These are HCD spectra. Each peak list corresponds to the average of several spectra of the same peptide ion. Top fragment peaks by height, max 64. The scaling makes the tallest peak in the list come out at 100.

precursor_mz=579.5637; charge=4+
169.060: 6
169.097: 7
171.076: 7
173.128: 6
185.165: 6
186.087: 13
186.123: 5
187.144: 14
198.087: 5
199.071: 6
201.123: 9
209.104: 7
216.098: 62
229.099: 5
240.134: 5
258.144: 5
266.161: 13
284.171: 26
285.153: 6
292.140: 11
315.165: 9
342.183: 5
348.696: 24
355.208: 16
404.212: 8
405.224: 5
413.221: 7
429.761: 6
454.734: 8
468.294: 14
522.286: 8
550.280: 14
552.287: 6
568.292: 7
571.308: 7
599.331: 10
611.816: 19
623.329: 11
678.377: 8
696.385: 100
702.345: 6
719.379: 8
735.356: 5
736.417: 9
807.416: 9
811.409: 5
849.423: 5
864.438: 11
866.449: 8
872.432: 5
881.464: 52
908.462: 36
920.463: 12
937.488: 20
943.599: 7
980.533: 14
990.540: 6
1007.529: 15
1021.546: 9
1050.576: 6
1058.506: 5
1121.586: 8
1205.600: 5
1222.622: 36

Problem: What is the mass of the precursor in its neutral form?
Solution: Using (m/z − 1.00728) × 4, the mass is 2314.226 Da.

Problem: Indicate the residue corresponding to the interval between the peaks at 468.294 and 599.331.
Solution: The gap equals 131.037 and corresponds to methionine (M), which has a residue mass of 131.040.

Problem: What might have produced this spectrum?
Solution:
#1 TNVPH(+57.02)IFAIGDIVGQPMLAHK (firm, 99%)

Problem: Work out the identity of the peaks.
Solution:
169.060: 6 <unassigned>
169.097: 7 <unassigned>
171.076: 7 <unassigned>
173.128: 6 <unassigned>
185.165: 6 <unassigned>
186.087: 13 <internal GQ>
186.123: 5 <unassigned>
187.144: 14 <unassigned>
198.087: 5 <b2-H2O>
199.071: 6 <b2-NH3>
201.123: 9 <unassigned>
209.104: 7 <internal AH>
216.098: 62 <b2>
229.099: 5 <internal PM>
240.134: 5 <unassigned>
258.144: 5 <unassigned>
266.161: 13 <y2-H2O>
284.171: 26 <y2>
285.153: 6 <internal VGQ>
292.140: 11 <internal PH(+57.02)>
315.165: 9 <b3>
342.183: 5 <internal PML>
348.696: 24 <y6++>
355.208: 16 <y3>
404.212: 8 <y7-NH3++>
405.224: 5 <internal PH(+57.02)I>
413.221: 7 <internal PMLA>
429.761: 6 <unassigned>
454.734: 8 <unassigned>
468.294: 14 <y4>
522.286: 8 <unassigned>
550.280: 14 <internal PMLAH>
552.287: 6 <internal PH(+57.02)IF>
568.292: 7 <unassigned>
571.308: 7 <unassigned>
599.331: 10 <y5>
611.816: 19 <b11++>
623.329: 11 <internal PH(+57.02)IFA>
678.377: 8 <unassigned>
696.385: 100 <y6>
702.345: 6 <unassigned>
719.379: 8 <b6>
735.356: 5 <unassigned>
736.417: 9 <internal PH(+57.02)IFAI>
807.416: 9 <y7-NH3>
811.409: 5 <unassigned>
849.423: 5 <b7-NH3>
864.438: 11 <y8-NH3>
866.449: 8 <b7>
872.432: 5 <unassigned>
881.464: 52 <y8>
908.462: 36 <unassigned>
920.463: 12 <b8-NH3>
937.488: 20 <b8>
943.599: 7 <unassigned>
980.533: 14 <y9>
990.540: 6 <unassigned>
1007.529: 15 <b19-H2O++>
1021.546: 9 <unassigned>
1050.576: 6 <b9>
1058.506: 5 <unassigned>
1121.586: 8 <unassigned>
1205.600: 5 <b11-NH3>
1222.622: 36 <b11>